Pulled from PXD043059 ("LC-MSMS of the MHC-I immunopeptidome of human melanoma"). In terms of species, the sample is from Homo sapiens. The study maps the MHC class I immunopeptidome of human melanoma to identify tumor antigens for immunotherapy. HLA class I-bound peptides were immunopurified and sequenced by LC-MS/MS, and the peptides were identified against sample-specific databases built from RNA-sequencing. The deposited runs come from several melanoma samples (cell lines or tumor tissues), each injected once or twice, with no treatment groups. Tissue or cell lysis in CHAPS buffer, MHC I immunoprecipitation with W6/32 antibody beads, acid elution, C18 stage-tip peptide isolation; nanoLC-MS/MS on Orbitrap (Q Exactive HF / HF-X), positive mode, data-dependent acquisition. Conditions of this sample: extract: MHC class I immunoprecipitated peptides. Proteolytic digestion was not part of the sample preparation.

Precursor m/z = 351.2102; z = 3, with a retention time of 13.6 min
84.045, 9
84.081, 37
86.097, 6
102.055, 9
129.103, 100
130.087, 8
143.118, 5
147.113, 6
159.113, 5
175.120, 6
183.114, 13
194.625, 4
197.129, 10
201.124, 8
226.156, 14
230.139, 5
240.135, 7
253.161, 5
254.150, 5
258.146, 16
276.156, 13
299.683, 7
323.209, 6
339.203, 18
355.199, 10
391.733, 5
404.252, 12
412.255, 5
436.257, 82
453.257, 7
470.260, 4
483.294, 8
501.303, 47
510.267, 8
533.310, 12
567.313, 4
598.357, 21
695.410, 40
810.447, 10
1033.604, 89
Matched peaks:
- y1 +K, 147.113
- y2 +E, 276.156
- y3 +K, 404.252
- y4 +P, 501.303
- y5 +P, 598.357
- y5 2+, 299.683
- y6 +P, 695.410
- y7 2+ +K, 412.255
- b8 2+, 453.257
- y1-H2O, 129.103
- y1-NH3, 130.087
- y2-H2O, 258.146
- y4-H2O, 483.294
- b3-H2O, 339.203
- b4-H2O, 436.257
- b5-H2O, 533.310
- a1, 102.055
- a2, 201.124
- KP internal, 226.156
- KPP internal, 323.209
- PKE internal, 355.199
- immonium E-H2O, 84.045
- immonium K-NH3, 84.081
What it could be:
#1 EVKPPPKEK: very high, 99%
Modified residues: none
Calculated mass: 1050.6073 Da
Precursor error: +1.4 ppm
Matched intensity: 72%
Backbone bonds with an ion: 7 of 8
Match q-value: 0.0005
Protein match: Mediator of RNA polymerase II transcription subunit 12 (MED12, Q93074)
Location: 709-717
Organism: Homo sapiens
Precursor neutral mass: 1050.609 Da